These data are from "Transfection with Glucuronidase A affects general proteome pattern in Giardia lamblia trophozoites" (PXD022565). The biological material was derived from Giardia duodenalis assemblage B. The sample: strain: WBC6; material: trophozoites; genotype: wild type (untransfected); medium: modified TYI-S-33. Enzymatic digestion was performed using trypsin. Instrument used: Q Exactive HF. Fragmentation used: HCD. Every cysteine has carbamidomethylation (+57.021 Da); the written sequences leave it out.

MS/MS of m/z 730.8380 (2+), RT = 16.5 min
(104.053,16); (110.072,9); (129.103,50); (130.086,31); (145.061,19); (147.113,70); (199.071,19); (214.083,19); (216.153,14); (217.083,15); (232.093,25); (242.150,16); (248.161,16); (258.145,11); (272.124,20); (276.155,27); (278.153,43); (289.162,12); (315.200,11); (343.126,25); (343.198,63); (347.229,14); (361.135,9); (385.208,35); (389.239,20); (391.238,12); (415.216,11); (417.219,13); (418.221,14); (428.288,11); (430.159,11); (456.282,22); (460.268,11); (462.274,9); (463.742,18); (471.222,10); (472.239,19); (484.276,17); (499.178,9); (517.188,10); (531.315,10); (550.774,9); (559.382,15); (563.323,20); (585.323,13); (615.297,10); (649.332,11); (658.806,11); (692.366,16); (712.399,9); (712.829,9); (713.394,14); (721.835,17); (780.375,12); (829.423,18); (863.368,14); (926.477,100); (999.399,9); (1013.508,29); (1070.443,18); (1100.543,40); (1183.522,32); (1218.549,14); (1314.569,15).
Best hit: SGSESSPHETALMK
ID confidence: firm, 99%
Alternatives: none
PTMs: none
Chemical formula: C59H97N17O24S
Calculated mass: 1459.6613 Da
Error: +0.1 ppm
Share of listed intensity explained: 64%
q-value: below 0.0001
Residues whose order the peaks leave open: S1-G2
Peak assignments: {"imm M": 104.053, "imm H": 110.072, "y1-H2O": 129.103, "y1-NH3": 130.086, "b2": 145.061, "y1": 147.113, "internal-SE-H2O": 199.071, "b3-H2O": 214.083, "internal-SE": 217.083, "b3": 232.093, "internal-SSP": 272.124, "y2": 278.153, "b4-H2O": 343.126, "b4": 361.135, "y3": 391.238, "y7^2+": 415.216, "internal-TALM": 417.219, "b5-H2O": 430.159, "y4": 462.274, "y8^2+": 463.742, "b6-H2O": 517.188, "y10^2+": 550.774, "y5": 563.323, "y11^2+": 615.297, "internal-PHETAL": 649.332, "y12^2+": 658.806, "y6": 692.366, "p-H2O^2+": 721.835, "y7": 829.423, "y8": 926.477, "b10": 999.399, "y9": 1013.508, "b11": 1070.443, "y10": 1100.543, "b12": 1183.522, "b13": 1314.569}